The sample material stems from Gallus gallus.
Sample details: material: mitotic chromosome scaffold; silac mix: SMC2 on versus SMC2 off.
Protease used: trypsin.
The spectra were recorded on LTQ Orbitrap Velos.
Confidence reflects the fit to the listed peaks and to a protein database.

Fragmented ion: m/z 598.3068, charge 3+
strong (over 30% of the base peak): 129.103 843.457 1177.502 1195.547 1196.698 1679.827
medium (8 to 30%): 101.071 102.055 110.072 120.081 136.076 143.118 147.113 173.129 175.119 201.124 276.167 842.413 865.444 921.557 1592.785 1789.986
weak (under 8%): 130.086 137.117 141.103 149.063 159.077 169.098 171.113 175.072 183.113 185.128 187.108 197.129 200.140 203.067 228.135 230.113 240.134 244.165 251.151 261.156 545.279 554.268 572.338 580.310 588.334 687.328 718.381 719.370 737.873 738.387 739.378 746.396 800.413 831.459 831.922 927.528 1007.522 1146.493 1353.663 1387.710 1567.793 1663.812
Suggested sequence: ISDEKNLQFESQLNK (0.99)
PTMs: none | Chemical formula: C77H125N21O28 | Monoisotopic mass: 1791.9003 Da | Backbone bonds with an ion: 9 of 14 | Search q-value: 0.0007 | Species: Gallus gallus | Measured neutral mass: 1791.899 Da | Residues the ladder does not order: E4-N6, E10-L13
Assigned peaks: 101.07 imm(Q) | 102.06 imm(E) | 120.08 imm(F) | 129.10 y1-18 | 130.09 y1-17 | 147.11 y1 | 173.13 a2 | 183.11 b2-18 | 201.12 b2 | 261.16 y2 | 545.28 y9-17^2+ | 687.33 b6 | 718.38 y6 | 739.38 y12^2+ | 800.41 b7 | 865.44 y7 | 1592.79 y13 | 1679.83 y14